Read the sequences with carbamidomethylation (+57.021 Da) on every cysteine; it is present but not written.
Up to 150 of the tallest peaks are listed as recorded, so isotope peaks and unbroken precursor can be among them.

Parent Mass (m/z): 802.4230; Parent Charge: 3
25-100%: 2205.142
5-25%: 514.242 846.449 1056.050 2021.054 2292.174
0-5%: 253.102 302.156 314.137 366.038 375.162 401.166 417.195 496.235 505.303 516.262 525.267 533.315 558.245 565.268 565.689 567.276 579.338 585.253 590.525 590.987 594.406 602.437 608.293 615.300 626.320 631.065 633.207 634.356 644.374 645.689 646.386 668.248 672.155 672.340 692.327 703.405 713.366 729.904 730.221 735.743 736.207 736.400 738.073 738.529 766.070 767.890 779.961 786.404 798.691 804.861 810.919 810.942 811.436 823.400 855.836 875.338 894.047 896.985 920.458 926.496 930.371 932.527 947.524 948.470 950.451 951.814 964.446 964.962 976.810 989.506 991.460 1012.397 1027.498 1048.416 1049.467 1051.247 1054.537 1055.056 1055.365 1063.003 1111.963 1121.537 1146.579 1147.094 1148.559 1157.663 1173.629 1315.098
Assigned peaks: y6 646.386, y7 703.405, y15^2+ 810.919, y16^2+ 846.449, y19 2021.054, y20^2+ 1054.537, y21 2205.142, y22 2292.174, y22^2+ 1146.579, b5 514.242, b6 615.300, b9 948.470, y12-H2O^2+ 634.356, b5-H2O 496.235, int. SPSE 401.166, int. SETV 417.195
Peptide candidates: {"ISPSETVAYTAEPKIDGLSASLR": 0.90}
Modified residues: none | Formula: C105H173N27O37 | Matched intensity: 49% | Backbone bonds with an ion: 11 of 22 | Source protein: DNA ligase (ligA, B8H5Y7) | Location: 114-136 | Taxon: Caulobacter vibrioides | Neutral mass: 2404.247 Da | Order not fixed by the main ion series: T10-D16, L18-R23

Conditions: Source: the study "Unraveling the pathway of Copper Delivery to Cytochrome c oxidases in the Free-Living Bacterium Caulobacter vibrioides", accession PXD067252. Species sampled: Caulobacter vibrioides NA1000. Recorded for this sample: strain: NA1000; material: whole cells. Proteolytic enzyme: trypsin. Mass spectrometer: timsTOF Pro.